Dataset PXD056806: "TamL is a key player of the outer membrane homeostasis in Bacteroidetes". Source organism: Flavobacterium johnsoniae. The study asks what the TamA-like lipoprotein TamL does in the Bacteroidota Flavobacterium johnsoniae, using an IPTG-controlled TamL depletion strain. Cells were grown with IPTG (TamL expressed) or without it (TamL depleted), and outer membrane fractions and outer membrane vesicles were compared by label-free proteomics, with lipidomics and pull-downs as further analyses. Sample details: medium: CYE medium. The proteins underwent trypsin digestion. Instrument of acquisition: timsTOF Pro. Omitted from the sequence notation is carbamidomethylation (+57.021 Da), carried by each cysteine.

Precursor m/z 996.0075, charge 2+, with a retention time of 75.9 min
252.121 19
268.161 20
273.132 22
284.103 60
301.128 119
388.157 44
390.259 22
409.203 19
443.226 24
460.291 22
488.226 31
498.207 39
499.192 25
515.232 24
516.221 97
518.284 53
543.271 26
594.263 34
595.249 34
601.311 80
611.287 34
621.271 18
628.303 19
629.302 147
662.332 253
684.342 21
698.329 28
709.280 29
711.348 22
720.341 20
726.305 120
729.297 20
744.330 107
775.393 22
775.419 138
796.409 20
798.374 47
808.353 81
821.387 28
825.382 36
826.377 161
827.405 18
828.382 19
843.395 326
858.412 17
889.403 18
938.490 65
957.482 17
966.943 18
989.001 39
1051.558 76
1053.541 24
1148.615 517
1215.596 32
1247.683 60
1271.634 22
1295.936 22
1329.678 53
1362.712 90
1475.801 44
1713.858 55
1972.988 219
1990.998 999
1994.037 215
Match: WNSQIDVPLYIGSEEIK
Est. probability: 99%
Not ruled out: nothing close
Formula: C91H139N21O29 | Matched intensity: 72% | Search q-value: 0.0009 | Protein: L-glutamate gamma-semialdehyde dehydrogenase (SAMN05444388_101152, A0A1M5FX64) | Precursor neutral mass: 1990.000 Da | Cleavage: one end was not made by the enzyme
Ions assigned: 273.13 -> a2, 284.10 -> b2-NH3, 301.13 -> b2, 388.16 -> b3, 443.23 -> internal NSQI, 488.23 -> a4, 498.21 -> b4-H2O, 499.19 -> b4-NH3, 516.22 -> b4, 518.28 -> y4, 601.31 -> a5, 611.29 -> b5-H2O, 629.30 -> b5, 662.33 -> y6, 744.33 -> b6, 775.42 -> y7, 825.38 -> b7-H2O, 826.38 -> b7-NH3, 843.40 -> b7, 938.49 -> y8, 1051.56 -> y9, 1053.54 -> b9, 1148.62 -> y10, 1247.68 -> y11, 1329.68 -> b11, 1362.71 -> y12, 1475.80 -> y13, 1991.00 -> precursor